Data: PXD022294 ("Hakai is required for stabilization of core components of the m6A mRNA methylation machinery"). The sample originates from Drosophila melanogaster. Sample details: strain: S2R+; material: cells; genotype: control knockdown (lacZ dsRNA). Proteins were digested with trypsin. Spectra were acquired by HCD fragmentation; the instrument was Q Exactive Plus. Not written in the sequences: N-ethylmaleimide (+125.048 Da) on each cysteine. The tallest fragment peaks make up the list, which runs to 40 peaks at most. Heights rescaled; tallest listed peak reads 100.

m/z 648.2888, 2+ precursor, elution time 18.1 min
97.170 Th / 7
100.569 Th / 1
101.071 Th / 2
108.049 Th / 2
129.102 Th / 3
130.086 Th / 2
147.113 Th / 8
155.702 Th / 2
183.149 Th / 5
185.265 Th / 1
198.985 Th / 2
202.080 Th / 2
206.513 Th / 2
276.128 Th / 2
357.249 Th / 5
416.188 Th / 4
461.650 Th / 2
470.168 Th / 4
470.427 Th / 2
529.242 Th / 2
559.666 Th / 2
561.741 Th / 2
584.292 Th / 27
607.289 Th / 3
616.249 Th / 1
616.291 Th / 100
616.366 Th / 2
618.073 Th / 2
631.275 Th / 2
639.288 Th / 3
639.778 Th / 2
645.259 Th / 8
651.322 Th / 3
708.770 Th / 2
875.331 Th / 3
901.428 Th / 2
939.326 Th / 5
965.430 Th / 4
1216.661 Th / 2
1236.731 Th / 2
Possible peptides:
#1 SRGDNDM[Oxidation]M[Oxidation]PIK (0.90)
Intensity explained: 65%
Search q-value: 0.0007
Neutral mass: 1294.563 Da
Order taken from the database: S1-D4, N5-D6, P9-I10
Fragment annotation: p-CH4SO++ at 616.291 | y1+ at 147.113 | b6+ at 645.259 | y3+ at 357.249 | b8+ at 939.326 | b8++ at 470.168 | b4+ at 416.188 | y5+ at 651.322 | p-H2O++ at 639.288 | b8-CH4SO+ at 875.331 | y1-H2O+ at 129.102 | p-NH3++ at 639.778 | b8-NH3++ at 461.650 | y1-NH3+ at 130.086